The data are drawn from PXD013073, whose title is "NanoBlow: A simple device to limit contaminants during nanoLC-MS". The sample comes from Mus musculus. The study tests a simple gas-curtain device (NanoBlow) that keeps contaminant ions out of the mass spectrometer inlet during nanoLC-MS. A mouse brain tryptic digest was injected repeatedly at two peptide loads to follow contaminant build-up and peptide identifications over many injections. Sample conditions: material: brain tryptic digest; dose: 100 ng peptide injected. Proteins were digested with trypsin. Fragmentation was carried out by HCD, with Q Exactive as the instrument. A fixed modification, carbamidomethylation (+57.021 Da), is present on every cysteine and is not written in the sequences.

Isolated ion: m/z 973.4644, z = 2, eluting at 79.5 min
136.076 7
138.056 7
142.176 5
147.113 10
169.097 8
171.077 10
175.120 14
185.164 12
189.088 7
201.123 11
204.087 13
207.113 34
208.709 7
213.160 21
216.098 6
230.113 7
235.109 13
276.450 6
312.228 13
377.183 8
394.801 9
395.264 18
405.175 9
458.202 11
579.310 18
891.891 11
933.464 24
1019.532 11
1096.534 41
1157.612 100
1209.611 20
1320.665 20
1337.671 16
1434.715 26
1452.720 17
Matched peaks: 147.11 y(1) +K, 933.46 y(8), 1096.53 y(9) +Y, 1209.61 y(10) +I, 1337.67 y(12) +GA, 1452.72 y(13) +D, 235.11 b(2) +SF, 1320.67 y(12)-NH3, 1434.72 y(13)-H2O, 405.18 b(4)-H2O, 207.11 a(2), 171.08 internal ST-H2O, 189.09 internal ST, 136.08 imm Y
Assignment: SFSTADGAIYAMEINVEK
ID confidence: probable
Modified residues: none
Molecular formula: C85H132N20O30S
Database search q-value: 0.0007
Source protein: Isoform 7 of PALM2-AKAP2 fusion protein (Pakap, O54931-7)
Position in protein: 125-142
Precursor neutral mass: 1944.914 Da
Residues the ladder does not order: S1-F2, S3-A5, G7-A8, A11-E17